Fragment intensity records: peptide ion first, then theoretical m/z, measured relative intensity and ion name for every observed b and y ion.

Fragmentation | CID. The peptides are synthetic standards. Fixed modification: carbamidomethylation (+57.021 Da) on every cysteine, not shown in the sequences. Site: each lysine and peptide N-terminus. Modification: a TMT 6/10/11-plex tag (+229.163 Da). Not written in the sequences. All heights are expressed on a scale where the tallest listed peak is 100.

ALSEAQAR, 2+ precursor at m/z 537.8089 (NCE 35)
175.12	12	y1
223.13	1	y4(2+)
246.16	4	y2
287.65	4	y5(2+)
301.21	26	b1
331.17	2	y6(2+)
374.21	4	y3
387.71	4	y7(2+)
414.29	28	b2
445.25	96	y4
501.32	27	b3
574.29	4	y5
630.37	100	b4
661.33	27	y6
701.40	22	b5
774.41	41	y7
829.46	43	b6
900.50	42	b7

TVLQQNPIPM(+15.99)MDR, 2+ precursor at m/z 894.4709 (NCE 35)
290.15	3	y2
331.22	9	b1
430.29	22	b2
543.37	21	b3
568.22	1	y4
665.27	75	y5
671.43	24	b4
679.83	3	y11(2+)
729.37	2	y12(2+)
778.36	9	y6
799.49	28	b5
875.41	35	y7
913.53	50	b6
989.45	18	y8
1010.58	13	b7
1117.51	13	y9
1123.67	100	b8
1245.57	11	y10
1358.66	11	y11
1457.72	6	y12
1498.80	1	b11
1613.82	13	b12

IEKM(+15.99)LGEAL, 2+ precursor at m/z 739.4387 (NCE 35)
343.25	7	b1
472.30	13	b2
488.80	10	b4(2+)
545.34	15	b5(2+)
573.85	10	b6(2+)
638.37	100	b7(2+)
673.89	75	b8(2+)
829.55	4	b3
976.59	2	b4
1006.58	9	y7
1089.67	1	b5
1135.62	7	y8

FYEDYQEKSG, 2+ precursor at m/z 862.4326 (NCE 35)
377.24	15	b1
520.33	23	y3
528.26	1	y7(2+)
540.30	11	b2
649.37	11	y4
669.34	19	b3
674.32	3	y9(2+)
777.43	10	y5
781.40	45	b8(2+)
784.37	100	b4
824.92	22	b9(2+)
940.49	79	y6
947.43	8	b5
1055.52	23	y7
1075.49	11	b6
1184.56	13	y8
1204.54	17	b7
1347.63	23	y9

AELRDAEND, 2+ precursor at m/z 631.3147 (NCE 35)
248.09	5	y2
301.21	7	b1
350.22	8	b4(2+)
360.15	3	y6(2+)
377.13	4	y3
407.73	60	b5(2+)
416.69	3	y7(2+)
430.25	27	b2
443.25	10	b6(2+)
448.17	2	y4
481.21	2	y8(2+)
507.77	47	b7(2+)
543.33	14	b3
563.19	5	y5
564.80	100	b8(2+)
699.44	3	b4
719.30	2	y6
814.46	4	b5
832.38	33	y7
961.42	6	y8
1014.54	3	b7

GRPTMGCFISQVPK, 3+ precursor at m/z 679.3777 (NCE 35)
237.17	2	y2(2+)
376.28	20	y1
386.72	2	b5(2+)
415.23	2	b6(2+)
443.29	2	b2
473.33	100	y2
495.25	5	b7(2+)
524.32	6	y7(2+)
540.35	4	b3
568.78	25	b8(2+)
572.40	12	y3
604.34	1	y8(2+)
625.32	35	b9(2+)
632.85	2	y9(2+)
641.39	3	b4
668.84	15	b10(2+)
700.46	8	y4
732.87	93	b11(2+)
748.89	3	y11(2+)
772.43	3	b5
782.40	83	b12(2+)
787.49	17	y5
797.42	4	y12(2+)
829.46	1	b6
830.93	4	b13(2+)
875.47	2	y13(2+)
900.57	3	y6
989.49	1	b7
1136.55	3	b8
1249.64	3	b9
1336.67	1	b10
1464.73	1	b11
1563.80	2	b12